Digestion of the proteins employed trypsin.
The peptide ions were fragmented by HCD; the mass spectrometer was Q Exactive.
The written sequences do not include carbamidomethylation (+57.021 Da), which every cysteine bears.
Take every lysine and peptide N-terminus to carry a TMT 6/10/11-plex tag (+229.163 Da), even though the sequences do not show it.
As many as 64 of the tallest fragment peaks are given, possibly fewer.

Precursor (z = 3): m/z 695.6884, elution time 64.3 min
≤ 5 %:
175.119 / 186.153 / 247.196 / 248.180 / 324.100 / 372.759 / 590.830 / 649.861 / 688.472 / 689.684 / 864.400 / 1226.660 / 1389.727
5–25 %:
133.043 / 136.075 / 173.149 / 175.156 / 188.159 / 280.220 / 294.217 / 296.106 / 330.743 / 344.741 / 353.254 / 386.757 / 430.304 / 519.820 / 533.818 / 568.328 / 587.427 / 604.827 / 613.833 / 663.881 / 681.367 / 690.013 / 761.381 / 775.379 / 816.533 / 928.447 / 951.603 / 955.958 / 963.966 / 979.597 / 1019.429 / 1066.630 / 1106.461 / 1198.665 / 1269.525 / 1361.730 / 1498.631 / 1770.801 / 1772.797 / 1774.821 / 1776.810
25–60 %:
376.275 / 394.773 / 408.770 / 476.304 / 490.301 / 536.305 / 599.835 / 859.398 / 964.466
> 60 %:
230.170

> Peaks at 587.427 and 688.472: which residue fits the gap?
The spacing of 101.045 matches threonine (T), whose residue mass is 101.048.

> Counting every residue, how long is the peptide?
The peptide has 10 residues.

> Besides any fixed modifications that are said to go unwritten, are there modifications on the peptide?
No modifications to list.

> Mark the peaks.
376.275 [y_1], 536.305 [y_2], 859.398 [y_4], 1019.429 [y_5], 1106.461 [y_6], 1269.525 [y_7], 1498.631 [y_9], 587.427 [b_1], 294.217 [b_1^2], 688.472 [b_2], 344.741 [b_2^2], 816.533 [b_3], 408.770 [b_3^2], 979.597 [b_4], 490.301 [b_4^2], 1066.630 [b_5], 533.818 [b_5^2], 1226.660 [b_6], 613.833 [b_6^2], 1389.727 [b_7], 775.379 [b_8^2], 604.827 [b_6-H2O^2], 951.603 [a_4], 1198.665 [a_6], 1361.730 [a_7], 689.684 [p-H2O^3], 690.013 [p-NH3^3], 296.106 [int. CY-CO], 324.100 [int. CY], 133.043 [immonium C(cam)], 136.075 [immonium Y], 230.170 [intact tag]

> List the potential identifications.
KTQYSCYCCK
Confidence: 99%

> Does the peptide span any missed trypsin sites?
1, on the C-terminal side of K1.